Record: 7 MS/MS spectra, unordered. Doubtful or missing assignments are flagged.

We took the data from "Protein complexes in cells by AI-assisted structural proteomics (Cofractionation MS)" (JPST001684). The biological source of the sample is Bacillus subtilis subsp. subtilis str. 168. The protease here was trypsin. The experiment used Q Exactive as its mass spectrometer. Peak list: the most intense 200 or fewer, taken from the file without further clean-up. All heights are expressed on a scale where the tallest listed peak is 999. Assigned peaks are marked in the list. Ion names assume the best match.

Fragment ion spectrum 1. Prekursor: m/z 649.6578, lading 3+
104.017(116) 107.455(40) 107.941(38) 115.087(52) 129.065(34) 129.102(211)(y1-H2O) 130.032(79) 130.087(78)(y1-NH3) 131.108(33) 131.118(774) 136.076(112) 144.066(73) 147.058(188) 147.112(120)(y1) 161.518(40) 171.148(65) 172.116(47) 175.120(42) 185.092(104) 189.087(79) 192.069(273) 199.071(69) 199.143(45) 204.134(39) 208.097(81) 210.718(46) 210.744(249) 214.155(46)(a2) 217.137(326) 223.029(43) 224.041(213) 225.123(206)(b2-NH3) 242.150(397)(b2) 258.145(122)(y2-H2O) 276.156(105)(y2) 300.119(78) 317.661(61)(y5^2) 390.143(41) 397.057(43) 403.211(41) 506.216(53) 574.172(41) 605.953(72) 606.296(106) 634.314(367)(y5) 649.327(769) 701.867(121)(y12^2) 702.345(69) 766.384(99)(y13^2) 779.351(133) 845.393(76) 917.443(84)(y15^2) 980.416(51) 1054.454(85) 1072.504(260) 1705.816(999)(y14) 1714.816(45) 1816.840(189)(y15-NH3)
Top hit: LQC[+71.0371]EGLRVEVDSRDEK - 0.90

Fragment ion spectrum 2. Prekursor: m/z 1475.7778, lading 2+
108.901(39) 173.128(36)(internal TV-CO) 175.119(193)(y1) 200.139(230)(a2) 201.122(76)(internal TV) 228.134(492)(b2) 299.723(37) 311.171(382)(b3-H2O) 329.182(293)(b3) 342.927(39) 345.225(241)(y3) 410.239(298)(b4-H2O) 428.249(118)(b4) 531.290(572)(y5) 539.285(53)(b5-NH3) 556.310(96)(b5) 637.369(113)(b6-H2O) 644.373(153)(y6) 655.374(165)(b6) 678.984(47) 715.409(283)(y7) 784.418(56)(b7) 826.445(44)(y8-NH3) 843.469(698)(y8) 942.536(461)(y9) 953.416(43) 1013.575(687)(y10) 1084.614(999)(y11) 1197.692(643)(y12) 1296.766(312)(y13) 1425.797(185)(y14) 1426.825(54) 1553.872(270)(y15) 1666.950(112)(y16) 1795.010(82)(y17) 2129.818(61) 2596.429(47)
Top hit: NITVQVENEEQLQEVIAAVQALGEGIR - 0.99

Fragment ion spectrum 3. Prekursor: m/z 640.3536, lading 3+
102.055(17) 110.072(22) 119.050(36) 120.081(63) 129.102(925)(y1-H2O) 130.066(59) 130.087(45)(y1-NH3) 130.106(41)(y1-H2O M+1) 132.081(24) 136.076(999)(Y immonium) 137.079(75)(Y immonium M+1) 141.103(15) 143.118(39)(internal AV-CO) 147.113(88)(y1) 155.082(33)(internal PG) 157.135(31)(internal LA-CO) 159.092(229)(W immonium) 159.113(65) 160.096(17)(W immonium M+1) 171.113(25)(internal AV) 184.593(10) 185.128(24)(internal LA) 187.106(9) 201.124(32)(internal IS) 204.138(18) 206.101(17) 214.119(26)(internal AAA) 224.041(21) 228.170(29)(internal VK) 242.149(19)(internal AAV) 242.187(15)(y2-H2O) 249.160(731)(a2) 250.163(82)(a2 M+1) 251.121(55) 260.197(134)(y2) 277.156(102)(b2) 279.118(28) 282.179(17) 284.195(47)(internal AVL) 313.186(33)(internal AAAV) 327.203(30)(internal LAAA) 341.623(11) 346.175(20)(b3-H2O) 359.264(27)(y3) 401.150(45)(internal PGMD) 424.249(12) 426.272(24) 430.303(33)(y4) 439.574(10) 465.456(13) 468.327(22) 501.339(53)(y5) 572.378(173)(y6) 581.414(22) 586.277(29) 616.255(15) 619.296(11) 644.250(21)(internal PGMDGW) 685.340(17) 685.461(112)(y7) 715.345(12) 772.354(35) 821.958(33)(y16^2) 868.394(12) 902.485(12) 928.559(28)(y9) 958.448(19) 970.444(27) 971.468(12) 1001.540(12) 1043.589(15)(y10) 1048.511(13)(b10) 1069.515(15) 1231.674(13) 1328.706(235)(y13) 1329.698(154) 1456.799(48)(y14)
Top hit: YISVKPGMDGWLAAAVLK - 0.99

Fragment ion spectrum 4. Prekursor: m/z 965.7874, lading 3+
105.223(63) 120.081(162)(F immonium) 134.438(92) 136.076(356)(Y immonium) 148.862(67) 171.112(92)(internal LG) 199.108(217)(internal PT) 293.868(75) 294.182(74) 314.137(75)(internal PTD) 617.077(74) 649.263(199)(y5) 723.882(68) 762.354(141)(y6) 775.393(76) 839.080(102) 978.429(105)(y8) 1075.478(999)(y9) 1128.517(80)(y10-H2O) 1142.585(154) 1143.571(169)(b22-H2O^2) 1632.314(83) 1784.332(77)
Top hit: GEPTLELNDKGGYFDLAPTDLGENC[+71.0371]R - 0.60

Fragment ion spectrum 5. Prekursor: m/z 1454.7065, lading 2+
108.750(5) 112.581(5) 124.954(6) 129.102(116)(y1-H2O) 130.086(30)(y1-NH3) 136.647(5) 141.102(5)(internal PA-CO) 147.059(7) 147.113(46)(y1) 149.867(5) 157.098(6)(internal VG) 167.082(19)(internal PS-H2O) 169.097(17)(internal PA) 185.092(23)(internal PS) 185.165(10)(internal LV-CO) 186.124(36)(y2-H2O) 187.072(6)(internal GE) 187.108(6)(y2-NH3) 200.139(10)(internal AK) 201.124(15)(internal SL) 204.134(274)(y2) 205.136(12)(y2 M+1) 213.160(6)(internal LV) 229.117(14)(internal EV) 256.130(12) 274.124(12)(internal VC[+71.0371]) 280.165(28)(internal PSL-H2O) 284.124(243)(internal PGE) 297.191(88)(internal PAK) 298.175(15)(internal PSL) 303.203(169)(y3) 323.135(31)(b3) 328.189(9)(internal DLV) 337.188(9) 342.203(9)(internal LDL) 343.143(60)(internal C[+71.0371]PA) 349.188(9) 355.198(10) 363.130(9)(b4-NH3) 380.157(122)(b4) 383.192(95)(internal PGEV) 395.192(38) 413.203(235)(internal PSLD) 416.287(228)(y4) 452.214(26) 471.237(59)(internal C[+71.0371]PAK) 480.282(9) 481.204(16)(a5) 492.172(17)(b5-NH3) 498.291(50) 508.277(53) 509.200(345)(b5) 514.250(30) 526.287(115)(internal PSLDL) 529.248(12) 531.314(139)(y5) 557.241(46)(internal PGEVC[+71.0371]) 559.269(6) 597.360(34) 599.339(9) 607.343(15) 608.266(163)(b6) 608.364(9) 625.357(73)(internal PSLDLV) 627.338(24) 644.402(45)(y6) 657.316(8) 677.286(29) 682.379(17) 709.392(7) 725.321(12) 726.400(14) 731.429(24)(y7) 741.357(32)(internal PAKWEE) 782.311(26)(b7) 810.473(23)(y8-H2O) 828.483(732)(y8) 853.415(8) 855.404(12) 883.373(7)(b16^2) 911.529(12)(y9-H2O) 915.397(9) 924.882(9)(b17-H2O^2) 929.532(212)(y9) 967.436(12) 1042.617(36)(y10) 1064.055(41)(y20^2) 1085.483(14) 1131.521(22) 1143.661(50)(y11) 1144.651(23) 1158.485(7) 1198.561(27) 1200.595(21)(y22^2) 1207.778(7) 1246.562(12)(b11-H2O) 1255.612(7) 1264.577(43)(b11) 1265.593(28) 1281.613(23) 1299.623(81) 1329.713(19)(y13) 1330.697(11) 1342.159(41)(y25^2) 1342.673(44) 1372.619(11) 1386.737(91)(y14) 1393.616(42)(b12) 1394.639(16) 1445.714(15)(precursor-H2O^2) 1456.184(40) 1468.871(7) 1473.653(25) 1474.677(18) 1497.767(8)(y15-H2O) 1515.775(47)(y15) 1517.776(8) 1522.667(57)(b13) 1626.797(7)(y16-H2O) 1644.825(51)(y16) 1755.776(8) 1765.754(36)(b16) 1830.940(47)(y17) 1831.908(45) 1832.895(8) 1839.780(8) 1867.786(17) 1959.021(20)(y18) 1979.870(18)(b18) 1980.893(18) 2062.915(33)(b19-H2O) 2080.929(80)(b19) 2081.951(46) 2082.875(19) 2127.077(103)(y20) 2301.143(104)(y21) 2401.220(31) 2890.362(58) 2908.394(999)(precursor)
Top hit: [-17.0265]-QNPGEVC[+71.0371]PAKWEEGGETLTPSLDLVGK - 0.90

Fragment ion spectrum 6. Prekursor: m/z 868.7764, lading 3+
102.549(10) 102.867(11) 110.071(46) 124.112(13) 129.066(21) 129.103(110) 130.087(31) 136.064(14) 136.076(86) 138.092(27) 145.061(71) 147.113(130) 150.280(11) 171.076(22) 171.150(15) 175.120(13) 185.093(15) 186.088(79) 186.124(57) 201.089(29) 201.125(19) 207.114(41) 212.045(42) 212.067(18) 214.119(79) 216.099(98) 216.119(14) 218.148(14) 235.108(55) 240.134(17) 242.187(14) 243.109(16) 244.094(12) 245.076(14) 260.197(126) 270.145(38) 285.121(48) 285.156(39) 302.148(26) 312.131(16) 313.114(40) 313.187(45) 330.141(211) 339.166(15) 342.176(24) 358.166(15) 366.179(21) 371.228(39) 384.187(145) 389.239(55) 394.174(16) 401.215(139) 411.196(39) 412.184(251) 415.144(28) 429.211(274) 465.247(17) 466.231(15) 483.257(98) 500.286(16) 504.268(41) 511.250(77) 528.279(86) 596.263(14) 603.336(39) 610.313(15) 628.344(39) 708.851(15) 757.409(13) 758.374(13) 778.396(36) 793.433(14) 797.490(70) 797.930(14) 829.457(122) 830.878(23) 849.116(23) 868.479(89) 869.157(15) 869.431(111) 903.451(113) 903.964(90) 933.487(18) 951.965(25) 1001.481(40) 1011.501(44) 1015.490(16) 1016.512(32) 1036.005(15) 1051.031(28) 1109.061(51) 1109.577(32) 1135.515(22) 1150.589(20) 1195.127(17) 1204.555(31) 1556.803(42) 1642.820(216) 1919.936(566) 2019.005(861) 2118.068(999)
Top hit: no confident match

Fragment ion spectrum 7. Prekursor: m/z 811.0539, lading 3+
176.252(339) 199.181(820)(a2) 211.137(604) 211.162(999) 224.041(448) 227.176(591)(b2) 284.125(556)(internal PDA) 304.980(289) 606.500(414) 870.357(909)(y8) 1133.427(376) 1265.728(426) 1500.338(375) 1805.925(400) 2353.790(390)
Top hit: ILYANTQLM[Oxidation]PDATISSSETGM[Oxidation]R - 0.60